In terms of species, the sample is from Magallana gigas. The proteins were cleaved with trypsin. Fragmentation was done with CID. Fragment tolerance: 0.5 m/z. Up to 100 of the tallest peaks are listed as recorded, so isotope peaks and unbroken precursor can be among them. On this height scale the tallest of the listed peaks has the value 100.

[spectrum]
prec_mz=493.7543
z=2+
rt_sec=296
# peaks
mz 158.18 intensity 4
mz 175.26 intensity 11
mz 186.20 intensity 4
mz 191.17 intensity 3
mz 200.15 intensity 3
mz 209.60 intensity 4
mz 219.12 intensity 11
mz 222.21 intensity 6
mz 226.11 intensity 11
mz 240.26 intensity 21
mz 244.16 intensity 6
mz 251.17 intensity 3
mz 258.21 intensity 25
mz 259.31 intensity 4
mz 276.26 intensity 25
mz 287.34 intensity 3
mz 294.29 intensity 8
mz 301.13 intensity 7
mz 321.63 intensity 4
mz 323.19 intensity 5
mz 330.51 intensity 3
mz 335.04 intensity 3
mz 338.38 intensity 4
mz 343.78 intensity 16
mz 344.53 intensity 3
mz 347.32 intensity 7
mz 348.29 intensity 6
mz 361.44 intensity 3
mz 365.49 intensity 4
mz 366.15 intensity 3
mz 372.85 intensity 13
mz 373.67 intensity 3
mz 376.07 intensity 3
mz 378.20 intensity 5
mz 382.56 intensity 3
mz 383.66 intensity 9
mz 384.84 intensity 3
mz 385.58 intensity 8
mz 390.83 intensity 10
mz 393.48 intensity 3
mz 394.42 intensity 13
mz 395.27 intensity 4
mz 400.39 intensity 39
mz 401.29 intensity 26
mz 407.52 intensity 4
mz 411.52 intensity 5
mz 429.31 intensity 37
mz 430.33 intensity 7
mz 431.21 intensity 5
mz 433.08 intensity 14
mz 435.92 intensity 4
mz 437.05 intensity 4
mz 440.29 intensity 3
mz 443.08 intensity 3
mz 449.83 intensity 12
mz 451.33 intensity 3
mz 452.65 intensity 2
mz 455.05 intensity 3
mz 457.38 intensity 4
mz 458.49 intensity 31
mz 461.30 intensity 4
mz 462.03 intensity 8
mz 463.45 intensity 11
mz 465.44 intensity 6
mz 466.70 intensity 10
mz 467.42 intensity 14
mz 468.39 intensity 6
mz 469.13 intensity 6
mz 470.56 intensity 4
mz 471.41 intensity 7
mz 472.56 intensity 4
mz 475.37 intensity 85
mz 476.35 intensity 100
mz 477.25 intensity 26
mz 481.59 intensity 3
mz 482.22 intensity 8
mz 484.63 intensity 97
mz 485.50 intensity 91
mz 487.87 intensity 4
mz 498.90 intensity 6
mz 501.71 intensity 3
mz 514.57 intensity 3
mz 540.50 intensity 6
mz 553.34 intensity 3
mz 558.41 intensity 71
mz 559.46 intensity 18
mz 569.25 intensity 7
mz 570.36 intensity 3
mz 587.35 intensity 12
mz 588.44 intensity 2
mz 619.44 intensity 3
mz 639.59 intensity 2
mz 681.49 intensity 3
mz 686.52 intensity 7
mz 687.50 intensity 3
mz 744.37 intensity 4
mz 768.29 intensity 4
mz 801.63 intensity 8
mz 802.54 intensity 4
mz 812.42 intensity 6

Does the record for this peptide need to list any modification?
No, none.

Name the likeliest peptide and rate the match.
ANDKGTPQR
Confidence: confident, 99%
Next best: none in contention

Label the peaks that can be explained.
175.26 (y1) | 186.20 (b2) | 294.29 (b6 2+) | 301.13 (b3) | 343.78 (y6 2+) | 400.39 (y3) | 429.31 (b4) | 430.33 (b4 isotope) | 458.49 (y8 2+) | 484.63 (precursor-H2O 2+) | 558.41 (y5) | 559.46 (y5 isotope) | 587.35 (b6) | 588.44 (b6 isotope) | 686.52 (y6) | 687.50 (y6 isotope) | 801.63 (y7) | 802.54 (y7 isotope) | 812.42 (b8)

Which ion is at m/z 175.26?
m/z: 175.26 | Ion: y1 | Description: the last residue (R), charge 1+

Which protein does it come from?
Protocadherin Fat 4 (CGI_10011029, K1QB61), residues 1576 to 1584; number of other genes with the same peptide: 1.